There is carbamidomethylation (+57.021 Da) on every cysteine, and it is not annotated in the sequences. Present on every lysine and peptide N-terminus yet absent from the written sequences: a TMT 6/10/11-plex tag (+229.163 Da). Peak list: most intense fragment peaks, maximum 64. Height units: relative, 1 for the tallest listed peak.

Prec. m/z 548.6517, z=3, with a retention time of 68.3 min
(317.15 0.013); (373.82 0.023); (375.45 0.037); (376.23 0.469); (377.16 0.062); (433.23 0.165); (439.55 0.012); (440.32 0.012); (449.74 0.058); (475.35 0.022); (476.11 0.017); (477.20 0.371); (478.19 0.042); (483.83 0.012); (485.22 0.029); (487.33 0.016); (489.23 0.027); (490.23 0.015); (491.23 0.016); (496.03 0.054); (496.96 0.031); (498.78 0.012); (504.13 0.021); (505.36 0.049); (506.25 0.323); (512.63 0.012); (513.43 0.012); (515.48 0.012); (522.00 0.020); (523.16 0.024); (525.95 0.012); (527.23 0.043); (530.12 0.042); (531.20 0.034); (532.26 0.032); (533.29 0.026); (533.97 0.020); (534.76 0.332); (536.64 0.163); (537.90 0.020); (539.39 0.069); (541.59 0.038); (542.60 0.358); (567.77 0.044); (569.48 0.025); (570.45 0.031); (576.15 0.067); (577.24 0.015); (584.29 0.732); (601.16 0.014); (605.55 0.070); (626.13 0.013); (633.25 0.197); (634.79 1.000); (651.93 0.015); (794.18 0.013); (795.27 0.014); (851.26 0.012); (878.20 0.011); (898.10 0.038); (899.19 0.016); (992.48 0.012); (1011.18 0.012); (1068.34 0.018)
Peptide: NYYEVLGVTK - almost certain
Elemental formula: C71[13C]8H124N14[15N]2O21
Calculated mass: 1642.9336 Da
Precursor error: -0.2 ppm
Intensity explained: 74%
Cleavages seen: 6 of 9
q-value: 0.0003
Protein match: DnaJ homolog subfamily B member 14 (Dnajb14, Q149L6)
Residues: 108-117
Observed mass: 1642.933 Da
Order not shown by the fragments: N1-Y2, Y3-V5
What each peak is: y5 2+ = 373.82, y1 = 376.23, y1 isotope = 377.16, b5 2+ = 449.74, y2 = 477.20, y2 isotope = 478.19, b2-H2O = 489.23, b6 2+ = 506.25, b7 2+ = 534.76, p-H2O 3+ = 542.60, y8 2+ = 569.48, y3 = 576.15, y3 isotope = 577.24, b8 2+ = 584.29, y4 = 633.25, b9 2+ = 634.79

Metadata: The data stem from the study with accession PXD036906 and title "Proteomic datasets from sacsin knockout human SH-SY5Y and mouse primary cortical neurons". Sample organism: Mus musculus. Peptides were generated by digestion with trypsin. Note that fragmentation was by CID. Low-resolution MS/MS; allow 0.5 m/z on fragment masses.